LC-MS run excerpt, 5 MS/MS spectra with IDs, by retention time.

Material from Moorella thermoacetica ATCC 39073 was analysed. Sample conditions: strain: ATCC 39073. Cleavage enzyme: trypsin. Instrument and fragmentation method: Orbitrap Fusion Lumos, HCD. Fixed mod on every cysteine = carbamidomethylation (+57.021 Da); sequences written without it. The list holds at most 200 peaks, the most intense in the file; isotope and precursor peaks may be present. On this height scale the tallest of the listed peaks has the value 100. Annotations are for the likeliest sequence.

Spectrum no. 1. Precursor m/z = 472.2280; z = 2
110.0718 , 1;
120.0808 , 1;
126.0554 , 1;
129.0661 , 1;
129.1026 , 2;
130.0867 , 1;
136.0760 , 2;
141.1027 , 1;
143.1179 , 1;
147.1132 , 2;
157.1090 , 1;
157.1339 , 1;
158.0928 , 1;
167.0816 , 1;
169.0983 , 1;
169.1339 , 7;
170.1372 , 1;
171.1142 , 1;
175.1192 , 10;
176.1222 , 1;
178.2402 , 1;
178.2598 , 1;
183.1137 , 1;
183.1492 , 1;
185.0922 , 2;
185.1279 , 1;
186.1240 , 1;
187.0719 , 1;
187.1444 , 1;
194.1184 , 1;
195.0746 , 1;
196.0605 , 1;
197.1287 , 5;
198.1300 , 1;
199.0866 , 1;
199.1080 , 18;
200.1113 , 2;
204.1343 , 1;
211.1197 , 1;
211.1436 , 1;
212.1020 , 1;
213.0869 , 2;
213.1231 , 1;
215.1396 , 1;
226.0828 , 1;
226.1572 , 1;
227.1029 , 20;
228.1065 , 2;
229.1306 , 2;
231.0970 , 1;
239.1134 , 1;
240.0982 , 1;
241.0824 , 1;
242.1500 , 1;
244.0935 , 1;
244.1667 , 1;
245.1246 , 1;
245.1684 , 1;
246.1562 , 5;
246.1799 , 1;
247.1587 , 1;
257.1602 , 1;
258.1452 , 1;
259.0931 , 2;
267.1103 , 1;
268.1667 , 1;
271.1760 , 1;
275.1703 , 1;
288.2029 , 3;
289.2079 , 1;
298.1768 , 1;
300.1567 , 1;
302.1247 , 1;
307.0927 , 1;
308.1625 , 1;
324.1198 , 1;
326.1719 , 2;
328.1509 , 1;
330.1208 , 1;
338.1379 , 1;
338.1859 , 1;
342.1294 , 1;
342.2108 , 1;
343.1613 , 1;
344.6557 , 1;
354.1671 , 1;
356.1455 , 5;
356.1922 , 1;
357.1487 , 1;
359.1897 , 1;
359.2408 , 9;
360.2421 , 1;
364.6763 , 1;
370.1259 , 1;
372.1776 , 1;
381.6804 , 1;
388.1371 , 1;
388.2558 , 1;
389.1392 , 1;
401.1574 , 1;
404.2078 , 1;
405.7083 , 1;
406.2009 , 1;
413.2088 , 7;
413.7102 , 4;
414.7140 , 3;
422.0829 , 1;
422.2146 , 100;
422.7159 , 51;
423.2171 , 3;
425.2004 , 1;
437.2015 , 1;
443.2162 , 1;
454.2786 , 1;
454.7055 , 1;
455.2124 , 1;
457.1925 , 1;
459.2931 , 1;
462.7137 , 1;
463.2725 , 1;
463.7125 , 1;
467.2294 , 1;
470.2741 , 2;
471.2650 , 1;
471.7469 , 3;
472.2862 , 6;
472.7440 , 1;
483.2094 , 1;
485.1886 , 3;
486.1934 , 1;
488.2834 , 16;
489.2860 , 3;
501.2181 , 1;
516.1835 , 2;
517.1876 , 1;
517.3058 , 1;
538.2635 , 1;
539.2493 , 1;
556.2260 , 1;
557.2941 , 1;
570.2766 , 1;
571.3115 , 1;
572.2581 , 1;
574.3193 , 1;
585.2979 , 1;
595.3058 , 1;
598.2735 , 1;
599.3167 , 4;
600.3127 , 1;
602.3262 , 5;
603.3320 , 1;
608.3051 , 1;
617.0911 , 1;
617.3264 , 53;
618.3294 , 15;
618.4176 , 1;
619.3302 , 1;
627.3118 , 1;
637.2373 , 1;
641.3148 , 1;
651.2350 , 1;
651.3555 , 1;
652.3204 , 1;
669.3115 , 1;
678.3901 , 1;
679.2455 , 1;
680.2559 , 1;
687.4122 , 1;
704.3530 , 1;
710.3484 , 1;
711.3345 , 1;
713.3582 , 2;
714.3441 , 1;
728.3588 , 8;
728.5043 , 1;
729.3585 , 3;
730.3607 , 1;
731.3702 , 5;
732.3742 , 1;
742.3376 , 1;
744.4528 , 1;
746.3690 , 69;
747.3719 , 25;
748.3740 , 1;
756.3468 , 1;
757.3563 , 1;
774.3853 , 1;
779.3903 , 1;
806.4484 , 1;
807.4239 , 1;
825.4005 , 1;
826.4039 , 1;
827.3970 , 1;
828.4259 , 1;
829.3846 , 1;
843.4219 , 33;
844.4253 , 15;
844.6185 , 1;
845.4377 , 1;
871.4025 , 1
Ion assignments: 175.1192: y1, 288.2029: y2, 359.2408: y3, 488.2834: y4, 602.3262: y5, 731.3702: y6, 828.4259: y7, 213.0869: b2, 342.1294: b3, 157.1090: y1-H2O, 158.0928: y1-NH3, 271.1760: y2-NH3, 342.2108: y3-NH3, 470.2741: y4-H2O, 585.2979: y5-NH3, 713.3582: y6-H2O, 714.3441: y6-NH3, 405.7083: y7-H2O²⁺, 406.2009: y7-NH3²⁺, 195.0746: b2-H2O, 324.1198: b3-H2O, 185.0922: a2, 176.1222: y1 iso1, 289.2079: y2 iso1, 360.2421: y3 iso1, 489.2860: y4 iso1, 603.3320: y5 iso1, 732.3742: y6 iso1
Call: DPENEALR, probability 0.90
Modified residues: none
Mass error: +0.8 ppm
Bond coverage: 7 of 7
Further peaks fit a co-eluting peptide: VPEEEIAR [z=2] - 197.1287: b2, 246.1562: y2, 326.1719: b3, 455.2124: b4, 617.3264: y5, 746.3690: y6, 843.4219: y7

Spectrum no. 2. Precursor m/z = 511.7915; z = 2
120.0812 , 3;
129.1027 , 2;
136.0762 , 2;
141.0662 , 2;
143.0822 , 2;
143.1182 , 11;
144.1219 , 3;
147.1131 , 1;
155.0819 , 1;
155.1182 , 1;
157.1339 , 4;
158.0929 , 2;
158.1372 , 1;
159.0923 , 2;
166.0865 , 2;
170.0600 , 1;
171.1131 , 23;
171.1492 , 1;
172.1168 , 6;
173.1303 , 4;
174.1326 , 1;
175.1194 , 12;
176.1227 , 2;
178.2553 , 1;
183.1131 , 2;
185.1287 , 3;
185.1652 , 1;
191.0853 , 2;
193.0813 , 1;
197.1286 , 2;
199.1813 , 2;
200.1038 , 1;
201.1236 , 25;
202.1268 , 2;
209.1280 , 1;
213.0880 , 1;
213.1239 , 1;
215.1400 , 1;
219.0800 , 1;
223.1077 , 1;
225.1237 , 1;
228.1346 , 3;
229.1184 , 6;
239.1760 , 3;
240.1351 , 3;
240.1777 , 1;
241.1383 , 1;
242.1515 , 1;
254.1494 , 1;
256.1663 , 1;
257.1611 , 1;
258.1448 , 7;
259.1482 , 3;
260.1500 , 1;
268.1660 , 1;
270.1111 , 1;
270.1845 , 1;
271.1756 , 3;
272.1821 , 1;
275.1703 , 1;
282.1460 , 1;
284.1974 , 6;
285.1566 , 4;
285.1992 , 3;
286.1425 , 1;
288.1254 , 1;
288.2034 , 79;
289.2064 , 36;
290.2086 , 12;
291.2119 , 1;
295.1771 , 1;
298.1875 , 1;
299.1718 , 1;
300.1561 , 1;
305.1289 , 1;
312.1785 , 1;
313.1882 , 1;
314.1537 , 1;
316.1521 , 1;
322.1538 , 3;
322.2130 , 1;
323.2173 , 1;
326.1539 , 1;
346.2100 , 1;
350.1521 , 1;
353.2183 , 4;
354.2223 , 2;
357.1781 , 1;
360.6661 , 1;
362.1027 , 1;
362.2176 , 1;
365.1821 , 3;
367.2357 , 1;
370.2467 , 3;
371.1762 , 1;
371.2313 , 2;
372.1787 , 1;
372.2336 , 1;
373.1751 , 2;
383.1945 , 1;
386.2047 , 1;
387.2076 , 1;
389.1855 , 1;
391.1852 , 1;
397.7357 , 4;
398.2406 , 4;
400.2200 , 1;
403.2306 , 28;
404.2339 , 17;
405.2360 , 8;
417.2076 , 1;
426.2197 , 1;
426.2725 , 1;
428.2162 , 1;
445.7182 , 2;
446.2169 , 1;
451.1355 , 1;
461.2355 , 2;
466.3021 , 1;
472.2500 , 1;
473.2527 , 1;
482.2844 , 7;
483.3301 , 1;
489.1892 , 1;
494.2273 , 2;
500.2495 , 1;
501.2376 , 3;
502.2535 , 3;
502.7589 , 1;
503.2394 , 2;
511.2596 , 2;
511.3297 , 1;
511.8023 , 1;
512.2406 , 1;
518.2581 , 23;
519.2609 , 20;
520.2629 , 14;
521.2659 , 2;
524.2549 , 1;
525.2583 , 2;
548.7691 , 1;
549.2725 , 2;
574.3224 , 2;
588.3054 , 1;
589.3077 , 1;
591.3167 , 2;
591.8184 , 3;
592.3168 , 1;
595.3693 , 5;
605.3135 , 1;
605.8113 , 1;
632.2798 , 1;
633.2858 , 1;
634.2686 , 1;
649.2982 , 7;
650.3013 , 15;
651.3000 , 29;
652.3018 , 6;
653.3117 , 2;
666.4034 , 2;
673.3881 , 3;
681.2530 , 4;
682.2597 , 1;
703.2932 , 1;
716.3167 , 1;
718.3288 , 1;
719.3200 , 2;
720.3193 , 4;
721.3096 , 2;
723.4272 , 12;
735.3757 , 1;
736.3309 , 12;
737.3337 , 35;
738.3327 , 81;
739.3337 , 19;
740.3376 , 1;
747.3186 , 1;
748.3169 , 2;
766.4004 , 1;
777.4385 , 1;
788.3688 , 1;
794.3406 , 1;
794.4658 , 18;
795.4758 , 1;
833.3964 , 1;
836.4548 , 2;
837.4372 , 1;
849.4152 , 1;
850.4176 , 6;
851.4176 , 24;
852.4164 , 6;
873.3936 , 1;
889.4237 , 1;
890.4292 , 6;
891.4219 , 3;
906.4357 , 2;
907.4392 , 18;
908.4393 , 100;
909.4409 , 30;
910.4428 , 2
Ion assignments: 175.1194: y1, 312.1785: y2, 482.2844: y4, 595.3693: y5, 298.1875: y5²⁺, 666.4034: y6, 723.4272: y7, 362.2176: y7²⁺, 794.4658: y8, 397.7357: y8²⁺, 229.1184: b2, 300.1561: b3, 357.1781: b4, 428.2162: b5, 158.0929: y1-NH3, 777.4385: y8-NH3, 282.1460: b3-H2O, 201.1236: a2, 400.2200: a5, 176.1227: y1 iso1, 202.1268: a2 iso1, 795.4758: y8 iso1
Call: DIAGALGLHR, probability 0.90
Modified residues: none
Mass error: +1.5 ppm
Bond coverage: 7 of 9
Further peaks fit a co-eluting peptide: IGLSMDDLR [z=2] - 171.1131: b2, 284.1974: b3, 288.2034: y2, 371.2313: b4, 403.2306: y3, 518.2581: y4, 649.2982: y5, 736.3309: y6, 849.4152: y7, 906.4357: y8

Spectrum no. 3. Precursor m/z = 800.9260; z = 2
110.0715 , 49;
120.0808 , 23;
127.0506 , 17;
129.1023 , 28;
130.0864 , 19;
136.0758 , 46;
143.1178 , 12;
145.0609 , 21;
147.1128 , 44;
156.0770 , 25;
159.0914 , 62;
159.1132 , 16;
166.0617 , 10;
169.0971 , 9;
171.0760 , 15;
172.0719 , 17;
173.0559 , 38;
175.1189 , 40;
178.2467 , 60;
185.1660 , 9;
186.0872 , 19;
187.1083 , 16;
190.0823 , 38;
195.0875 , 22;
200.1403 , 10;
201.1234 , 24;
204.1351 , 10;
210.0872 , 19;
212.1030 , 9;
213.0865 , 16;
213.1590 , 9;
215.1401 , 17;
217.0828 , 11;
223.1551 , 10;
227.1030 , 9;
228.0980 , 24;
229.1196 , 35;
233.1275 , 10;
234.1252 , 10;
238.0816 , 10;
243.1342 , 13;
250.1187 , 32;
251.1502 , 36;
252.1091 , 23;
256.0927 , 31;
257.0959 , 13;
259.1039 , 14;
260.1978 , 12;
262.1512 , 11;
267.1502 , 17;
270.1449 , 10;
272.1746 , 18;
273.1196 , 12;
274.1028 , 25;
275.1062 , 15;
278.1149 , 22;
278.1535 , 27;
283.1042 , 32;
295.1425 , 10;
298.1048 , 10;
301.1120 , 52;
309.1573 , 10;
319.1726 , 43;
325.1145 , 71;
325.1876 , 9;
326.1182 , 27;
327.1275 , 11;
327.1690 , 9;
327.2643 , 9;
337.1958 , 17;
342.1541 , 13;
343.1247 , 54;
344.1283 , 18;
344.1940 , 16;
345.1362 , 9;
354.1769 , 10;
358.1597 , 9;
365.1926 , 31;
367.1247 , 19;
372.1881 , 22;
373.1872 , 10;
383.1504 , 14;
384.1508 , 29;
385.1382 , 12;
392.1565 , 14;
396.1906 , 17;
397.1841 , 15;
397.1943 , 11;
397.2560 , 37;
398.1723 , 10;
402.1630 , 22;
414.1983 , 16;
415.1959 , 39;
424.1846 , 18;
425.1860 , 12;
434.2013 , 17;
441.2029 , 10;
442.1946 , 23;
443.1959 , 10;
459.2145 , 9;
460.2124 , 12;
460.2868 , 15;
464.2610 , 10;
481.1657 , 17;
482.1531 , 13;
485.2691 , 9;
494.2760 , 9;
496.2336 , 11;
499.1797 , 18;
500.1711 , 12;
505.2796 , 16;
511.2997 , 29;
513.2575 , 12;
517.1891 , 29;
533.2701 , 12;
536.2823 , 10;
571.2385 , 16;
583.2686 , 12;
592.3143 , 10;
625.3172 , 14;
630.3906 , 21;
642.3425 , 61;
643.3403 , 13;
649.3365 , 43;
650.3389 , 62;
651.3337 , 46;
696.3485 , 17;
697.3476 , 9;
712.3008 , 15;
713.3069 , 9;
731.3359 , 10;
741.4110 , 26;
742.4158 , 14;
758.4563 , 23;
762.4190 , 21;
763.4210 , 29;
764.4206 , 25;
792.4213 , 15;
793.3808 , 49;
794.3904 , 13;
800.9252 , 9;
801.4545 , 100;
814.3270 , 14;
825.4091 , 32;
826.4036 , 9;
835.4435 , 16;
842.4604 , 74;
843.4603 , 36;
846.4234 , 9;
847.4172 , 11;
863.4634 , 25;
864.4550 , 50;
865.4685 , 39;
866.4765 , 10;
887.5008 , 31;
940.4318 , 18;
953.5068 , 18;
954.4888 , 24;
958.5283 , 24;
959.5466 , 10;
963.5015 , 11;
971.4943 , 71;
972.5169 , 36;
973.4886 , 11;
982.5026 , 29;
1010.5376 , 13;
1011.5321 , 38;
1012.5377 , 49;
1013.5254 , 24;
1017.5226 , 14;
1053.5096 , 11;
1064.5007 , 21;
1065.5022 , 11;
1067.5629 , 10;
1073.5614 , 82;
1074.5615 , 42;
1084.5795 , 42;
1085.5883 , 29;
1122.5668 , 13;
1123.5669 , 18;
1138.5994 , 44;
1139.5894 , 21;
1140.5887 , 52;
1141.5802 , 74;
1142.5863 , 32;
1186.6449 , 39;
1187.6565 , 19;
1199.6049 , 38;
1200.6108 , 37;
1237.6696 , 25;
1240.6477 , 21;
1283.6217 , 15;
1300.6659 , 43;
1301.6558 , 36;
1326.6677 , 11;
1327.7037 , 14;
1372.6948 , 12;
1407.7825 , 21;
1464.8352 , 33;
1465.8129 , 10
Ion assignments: 175.1189: y1, 262.1512: y2, 460.2868: y4, 630.3906: y6, 758.4563: y7, 887.5008: y8, 958.5283: y9, 1073.5614: y10, 1186.6449: y11, 229.1196: b2, 415.1959: b3, 1240.6477: b11, 344.1940: y3-NH3, 741.4110: y7-NH3, 397.1841: b3-H2O, 696.3485: b6-H2O, 201.1234: a2, 792.4213: p-NH3²⁺, 800.9252: p²⁺, 159.0914: imm. W, 697.3476: b6-H2O iso1, 742.4158: y7-NH3 iso1, 1074.5615: y10 iso1, 1187.6565: y11 iso1
Call: VEWLDAEQGIVVSR, probability 0.90
Modified residues: none
Mass error: +7.4 ppm
Bond coverage: 11 of 13
Further peaks fit a co-eluting peptide: DGTSVEFTIGSNIMK [z=2] - 147.1128: y1, 173.0559: b2, 274.1028: b3, 278.1535: y2, 505.2796: y4, 592.3143: y5, 649.3365: y6, 762.4190: y7, 863.4634: y8, 1010.5376: y9

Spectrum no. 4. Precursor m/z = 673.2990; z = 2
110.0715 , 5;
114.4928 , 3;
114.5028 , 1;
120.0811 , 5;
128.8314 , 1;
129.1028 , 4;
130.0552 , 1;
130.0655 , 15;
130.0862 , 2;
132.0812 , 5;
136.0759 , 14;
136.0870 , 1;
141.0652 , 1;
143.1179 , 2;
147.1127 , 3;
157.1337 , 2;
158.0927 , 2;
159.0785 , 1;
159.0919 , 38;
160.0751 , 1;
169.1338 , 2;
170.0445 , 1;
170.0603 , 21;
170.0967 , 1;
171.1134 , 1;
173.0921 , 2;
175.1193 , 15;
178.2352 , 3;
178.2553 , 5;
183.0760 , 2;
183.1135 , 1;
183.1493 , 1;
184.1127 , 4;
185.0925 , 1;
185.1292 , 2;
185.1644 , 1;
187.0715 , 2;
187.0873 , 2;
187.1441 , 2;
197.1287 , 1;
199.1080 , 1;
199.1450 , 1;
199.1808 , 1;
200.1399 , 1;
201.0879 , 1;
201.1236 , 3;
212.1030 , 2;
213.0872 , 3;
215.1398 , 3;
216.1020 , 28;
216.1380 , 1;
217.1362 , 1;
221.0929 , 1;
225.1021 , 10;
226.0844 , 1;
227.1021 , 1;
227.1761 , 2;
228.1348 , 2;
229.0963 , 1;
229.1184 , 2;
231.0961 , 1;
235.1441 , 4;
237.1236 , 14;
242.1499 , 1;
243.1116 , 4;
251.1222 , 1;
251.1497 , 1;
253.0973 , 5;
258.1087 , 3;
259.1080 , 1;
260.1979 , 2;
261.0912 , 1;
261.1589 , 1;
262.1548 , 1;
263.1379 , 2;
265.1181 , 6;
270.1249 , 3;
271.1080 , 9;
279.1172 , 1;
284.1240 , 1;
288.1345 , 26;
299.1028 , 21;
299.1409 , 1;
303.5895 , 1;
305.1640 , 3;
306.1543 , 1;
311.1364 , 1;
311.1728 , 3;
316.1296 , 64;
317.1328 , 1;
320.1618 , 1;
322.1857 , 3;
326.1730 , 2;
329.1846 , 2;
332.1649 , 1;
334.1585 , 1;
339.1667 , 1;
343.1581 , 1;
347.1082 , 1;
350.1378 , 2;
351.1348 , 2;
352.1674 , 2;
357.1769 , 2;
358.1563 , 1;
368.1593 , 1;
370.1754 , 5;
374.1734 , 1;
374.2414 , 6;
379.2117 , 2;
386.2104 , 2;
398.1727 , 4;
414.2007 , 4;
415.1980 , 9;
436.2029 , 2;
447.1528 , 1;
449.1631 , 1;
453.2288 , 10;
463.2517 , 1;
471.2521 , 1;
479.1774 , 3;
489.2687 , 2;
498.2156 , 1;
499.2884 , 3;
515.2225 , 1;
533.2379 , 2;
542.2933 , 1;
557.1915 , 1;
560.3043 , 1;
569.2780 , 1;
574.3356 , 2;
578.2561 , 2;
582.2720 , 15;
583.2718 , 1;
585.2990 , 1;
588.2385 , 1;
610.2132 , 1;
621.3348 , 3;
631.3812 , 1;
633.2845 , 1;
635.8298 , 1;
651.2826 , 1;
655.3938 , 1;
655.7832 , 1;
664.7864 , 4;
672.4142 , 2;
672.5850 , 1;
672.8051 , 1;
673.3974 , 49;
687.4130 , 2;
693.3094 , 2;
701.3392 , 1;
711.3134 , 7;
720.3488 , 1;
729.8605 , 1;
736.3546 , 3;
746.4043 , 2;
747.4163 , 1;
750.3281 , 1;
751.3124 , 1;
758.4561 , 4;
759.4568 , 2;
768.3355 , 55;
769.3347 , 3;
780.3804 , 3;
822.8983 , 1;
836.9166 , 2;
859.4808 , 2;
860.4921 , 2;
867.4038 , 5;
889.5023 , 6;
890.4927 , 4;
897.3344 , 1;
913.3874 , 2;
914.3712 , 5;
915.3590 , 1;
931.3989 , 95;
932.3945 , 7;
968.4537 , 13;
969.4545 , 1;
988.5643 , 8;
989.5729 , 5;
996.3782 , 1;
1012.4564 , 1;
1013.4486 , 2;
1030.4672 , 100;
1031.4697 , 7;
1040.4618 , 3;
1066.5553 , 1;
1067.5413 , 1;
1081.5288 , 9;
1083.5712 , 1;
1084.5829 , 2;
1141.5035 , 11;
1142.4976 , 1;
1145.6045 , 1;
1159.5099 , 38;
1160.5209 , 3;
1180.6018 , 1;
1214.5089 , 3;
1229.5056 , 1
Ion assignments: 175.1193: y1, 322.1857: y2, 453.2288: y3, 582.2720: y4, 711.3134: y5, 768.3355: y6, 931.3989: y7, 1030.4672: y8, 1159.5099: y9, 316.1296: b2, 415.1980: b3, 578.2561: b4, 158.0927: y1-NH3, 305.1640: y2-NH3, 436.2029: y3-NH3, 693.3094: y5-H2O, 750.3281: y6-H2O, 751.3124: y6-NH3, 913.3874: y7-H2O, 914.3712: y7-NH3, 1012.4564: y8-H2O, 1013.4486: y8-NH3, 1141.5035: y9-H2O, 288.1345: a2, 664.7864: p-NH3²⁺, 159.0785: internal GE-CO, 187.0715: internal GE, 201.1236: internal EV-CO, 221.0929: internal YG, 229.1184: internal EV, 235.1441: internal VY-CO, 251.1222: internal MF-CO, 261.0912: internal EM, 263.1379: internal VY, 279.1172: internal MF, 320.1618: internal VYG, 350.1378: internal YGE, 447.1528: internal GEEM, 479.1774: internal YGEE, 120.0811: imm. F, 136.0759: imm. Y, 159.0919: imm. W, 317.1328: b2 iso1, 583.2718: y4 iso1, 769.3347: y6 iso1, 932.3945: y7 iso1, 1031.4697: y8 iso1, 1142.4976: y9-H2O iso1, 1160.5209: y9 iso1
Call: WEVYGEEMFR, probability 0.99
Modified residues: none
Mass error: +1.9 ppm
Bond coverage: 9 of 9

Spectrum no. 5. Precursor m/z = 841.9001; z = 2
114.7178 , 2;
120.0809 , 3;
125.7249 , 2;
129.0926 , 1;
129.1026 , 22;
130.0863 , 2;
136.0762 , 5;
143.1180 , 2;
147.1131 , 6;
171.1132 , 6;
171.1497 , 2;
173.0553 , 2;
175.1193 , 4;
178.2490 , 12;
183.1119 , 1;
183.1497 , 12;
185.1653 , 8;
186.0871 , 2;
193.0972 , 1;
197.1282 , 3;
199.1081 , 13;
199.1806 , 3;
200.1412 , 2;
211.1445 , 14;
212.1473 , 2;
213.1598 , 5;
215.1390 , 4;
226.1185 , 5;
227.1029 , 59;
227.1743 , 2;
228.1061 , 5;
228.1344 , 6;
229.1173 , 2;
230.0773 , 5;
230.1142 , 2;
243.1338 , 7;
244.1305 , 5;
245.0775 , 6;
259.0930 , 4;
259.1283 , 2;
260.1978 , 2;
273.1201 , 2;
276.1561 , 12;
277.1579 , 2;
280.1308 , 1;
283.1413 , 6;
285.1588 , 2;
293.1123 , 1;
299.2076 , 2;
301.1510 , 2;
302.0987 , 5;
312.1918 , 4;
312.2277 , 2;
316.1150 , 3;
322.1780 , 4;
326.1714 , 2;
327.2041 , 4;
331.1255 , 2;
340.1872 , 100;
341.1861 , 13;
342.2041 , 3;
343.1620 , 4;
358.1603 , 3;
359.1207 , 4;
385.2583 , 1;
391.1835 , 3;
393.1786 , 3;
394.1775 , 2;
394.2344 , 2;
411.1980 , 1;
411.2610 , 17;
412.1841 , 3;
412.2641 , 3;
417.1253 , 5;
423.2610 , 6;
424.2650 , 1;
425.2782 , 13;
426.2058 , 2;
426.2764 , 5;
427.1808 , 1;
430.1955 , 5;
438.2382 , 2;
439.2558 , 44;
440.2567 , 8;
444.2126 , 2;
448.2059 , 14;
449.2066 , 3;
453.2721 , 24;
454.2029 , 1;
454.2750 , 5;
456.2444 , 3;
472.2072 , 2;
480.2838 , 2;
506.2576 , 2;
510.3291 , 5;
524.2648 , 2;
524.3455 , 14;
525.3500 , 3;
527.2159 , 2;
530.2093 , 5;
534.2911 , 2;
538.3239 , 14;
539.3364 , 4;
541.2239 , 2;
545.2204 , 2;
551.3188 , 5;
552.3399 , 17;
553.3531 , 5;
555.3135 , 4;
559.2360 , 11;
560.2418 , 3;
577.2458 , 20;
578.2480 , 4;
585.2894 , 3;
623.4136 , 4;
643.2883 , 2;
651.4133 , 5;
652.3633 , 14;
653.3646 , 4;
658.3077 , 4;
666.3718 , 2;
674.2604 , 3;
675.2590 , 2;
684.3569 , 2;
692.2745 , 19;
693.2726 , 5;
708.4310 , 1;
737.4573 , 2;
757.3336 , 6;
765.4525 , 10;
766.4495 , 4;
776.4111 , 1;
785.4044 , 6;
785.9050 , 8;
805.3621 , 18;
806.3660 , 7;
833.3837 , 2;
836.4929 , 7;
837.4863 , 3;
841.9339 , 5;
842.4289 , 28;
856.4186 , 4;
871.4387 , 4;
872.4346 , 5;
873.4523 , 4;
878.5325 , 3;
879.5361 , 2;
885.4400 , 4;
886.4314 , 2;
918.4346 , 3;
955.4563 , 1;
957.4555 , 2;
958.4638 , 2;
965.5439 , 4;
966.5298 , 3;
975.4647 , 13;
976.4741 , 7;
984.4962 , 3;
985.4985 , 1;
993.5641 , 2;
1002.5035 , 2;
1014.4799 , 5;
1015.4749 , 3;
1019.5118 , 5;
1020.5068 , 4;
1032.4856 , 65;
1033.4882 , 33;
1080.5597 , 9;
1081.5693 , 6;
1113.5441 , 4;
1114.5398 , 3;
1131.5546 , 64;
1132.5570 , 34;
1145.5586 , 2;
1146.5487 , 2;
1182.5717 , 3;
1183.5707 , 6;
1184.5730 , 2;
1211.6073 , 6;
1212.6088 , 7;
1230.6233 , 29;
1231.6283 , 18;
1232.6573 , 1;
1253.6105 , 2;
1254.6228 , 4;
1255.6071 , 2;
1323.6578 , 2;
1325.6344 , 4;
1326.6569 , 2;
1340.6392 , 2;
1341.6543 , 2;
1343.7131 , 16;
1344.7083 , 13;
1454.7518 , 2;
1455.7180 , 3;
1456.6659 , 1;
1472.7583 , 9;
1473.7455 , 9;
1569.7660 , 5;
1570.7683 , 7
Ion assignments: 147.1131: y1, 260.1978: y2, 423.2610: y3, 551.3188: y4, 652.3633: y5, 765.4525: y6, 836.4929: y7, 1080.5597: y9, 1211.6073: y10, 1340.6392: y11, 171.1132: b2, 228.1344: b3, 343.1620: b4, 472.2072: b5, 129.1026: y1-H2O, 130.0863: y1-NH3, 534.2911: y4-NH3, 143.1180: a2, 200.1412: a3, 444.2126: a5, 833.3837: p-NH3²⁺, 136.0762: imm. Y, 424.2650: y3 iso1, 653.3646: y5 iso1, 766.4495: y6 iso1, 1081.5693: y9 iso1, 1212.6088: y10 iso1
Call: IGGDEMDEAITQYIK, probability 0.90
Modified residues: none
Mass error: -0.7 ppm
Bond coverage: 12 of 14
Further peaks fit a co-eluting peptide: IPELVVGGILDEGDKE [z=2] - 211.1445: b2, 276.1561: y2, 340.1872: b3, 391.1835: y3, 448.2059: y4, 453.2721: b4, 552.3399: b5, 577.2458: y5, 651.4133: b6, 692.2745: y6, 708.4310: b7, 805.3621: y7, 878.5325: b9, 975.4647: y9, 1032.4856: y10, 1131.5546: y11, 1230.6233: y12, 1343.7131: y13, 1472.7583: y14